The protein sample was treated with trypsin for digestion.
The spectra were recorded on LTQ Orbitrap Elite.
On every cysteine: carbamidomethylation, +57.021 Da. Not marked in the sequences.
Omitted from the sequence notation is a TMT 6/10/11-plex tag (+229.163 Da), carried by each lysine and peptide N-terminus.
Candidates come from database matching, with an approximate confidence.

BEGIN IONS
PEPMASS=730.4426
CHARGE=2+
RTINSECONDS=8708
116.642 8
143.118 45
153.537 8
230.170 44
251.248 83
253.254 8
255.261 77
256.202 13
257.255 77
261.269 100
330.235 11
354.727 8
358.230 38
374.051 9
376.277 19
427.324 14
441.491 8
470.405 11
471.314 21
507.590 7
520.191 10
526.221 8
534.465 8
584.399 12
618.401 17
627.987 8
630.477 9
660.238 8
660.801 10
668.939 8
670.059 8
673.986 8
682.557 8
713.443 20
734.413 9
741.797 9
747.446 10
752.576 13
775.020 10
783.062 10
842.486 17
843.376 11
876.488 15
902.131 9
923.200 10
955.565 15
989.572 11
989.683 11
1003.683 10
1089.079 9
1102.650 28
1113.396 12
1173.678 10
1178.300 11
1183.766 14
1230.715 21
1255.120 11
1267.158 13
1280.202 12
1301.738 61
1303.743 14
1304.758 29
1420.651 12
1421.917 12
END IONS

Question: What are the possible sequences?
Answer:
1. QLLEELEK | very high

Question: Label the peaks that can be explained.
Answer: [(230.170, "intact tag"), (330.235, "a1"), (358.230, "b1"), (376.277, "y1"), (471.314, "b2"), (584.399, "b3"), (618.401, "y3"), (713.443, "b4"), (747.446, "y4"), (842.486, "b5"), (876.488, "y5"), (955.565, "b6"), (989.572, "y6"), (1102.650, "y7")]

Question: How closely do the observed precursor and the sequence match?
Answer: With a calculated m/z of 730.4422, the error comes to +0.5 ppm.